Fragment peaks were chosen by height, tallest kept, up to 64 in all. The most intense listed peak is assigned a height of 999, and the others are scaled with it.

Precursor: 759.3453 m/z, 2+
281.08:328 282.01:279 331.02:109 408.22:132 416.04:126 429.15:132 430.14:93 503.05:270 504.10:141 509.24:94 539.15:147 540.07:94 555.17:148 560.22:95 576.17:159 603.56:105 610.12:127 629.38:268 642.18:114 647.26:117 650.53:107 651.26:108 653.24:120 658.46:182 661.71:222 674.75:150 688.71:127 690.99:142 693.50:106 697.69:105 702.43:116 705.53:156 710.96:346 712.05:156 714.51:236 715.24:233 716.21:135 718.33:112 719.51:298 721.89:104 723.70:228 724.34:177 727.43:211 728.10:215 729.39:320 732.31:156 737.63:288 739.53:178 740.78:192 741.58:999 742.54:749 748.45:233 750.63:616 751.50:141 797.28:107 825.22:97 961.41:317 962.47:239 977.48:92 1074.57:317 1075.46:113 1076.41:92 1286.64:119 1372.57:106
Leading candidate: SDQLLDM[Dioxidation]SSTFNK, probability 0.30
Neutral mass: 1516.676 Da
Explained peaks: 331.02 b(3), 408.22 y(3), 509.24 y(4), 539.15 b(5)-H2O, 658.46 y(11)++, 750.63 p-H2O++, 961.41 y(8), 962.47 y(8) isotope, 1074.57 y(9), 1075.46 y(9) isotope

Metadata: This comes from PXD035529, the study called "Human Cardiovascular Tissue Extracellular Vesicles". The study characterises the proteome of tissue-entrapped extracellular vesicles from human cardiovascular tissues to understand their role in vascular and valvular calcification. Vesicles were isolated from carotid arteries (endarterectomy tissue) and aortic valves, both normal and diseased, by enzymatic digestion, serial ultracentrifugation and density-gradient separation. The protease here was trypsin. Fragment spectra were generated by CID and measured on Orbitrap Fusion Lumos. MS2 resolution: low (0.5 m/z tolerance).